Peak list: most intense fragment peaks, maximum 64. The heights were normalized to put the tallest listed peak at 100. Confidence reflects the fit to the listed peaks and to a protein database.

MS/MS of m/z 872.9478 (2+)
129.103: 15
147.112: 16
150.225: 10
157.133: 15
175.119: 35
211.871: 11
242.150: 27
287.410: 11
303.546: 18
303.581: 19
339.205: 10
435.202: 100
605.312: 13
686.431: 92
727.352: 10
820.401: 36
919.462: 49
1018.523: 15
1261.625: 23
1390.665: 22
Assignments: a2+ 157.133, y1+ 175.119, b3+ 242.150, y3+ 435.202, y5+ 605.312, b7+ 727.352, y7+ 820.401, y8+ 919.462, y9+ 1018.523, y11+ 1261.625, y12+ 1390.665
Hits: {"AIGLEDQVVSQGIPM[+31.9898]R": "85%"}
Modifications: dioxidation on M15
Chemical formula: C73H125N21O26S
Matched intensity: 63%
Cleavages seen: 9 of 15
Protein match: Kynurenine 3-monooxygenase (KMO, A0A3Q1M294)
Position in protein: 68-83
Organism: Bos taurus
Neutral mass: 1743.881 Da

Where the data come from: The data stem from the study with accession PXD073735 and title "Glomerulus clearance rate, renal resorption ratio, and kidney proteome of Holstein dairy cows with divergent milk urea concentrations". Organism(s): Bos taurus. The sample: strain: German Holstein; material: kidney cortex and medulla; medium: total mixed ration, 15% crude protein. Digested with trypsin. Instrument: Q Exactive HF.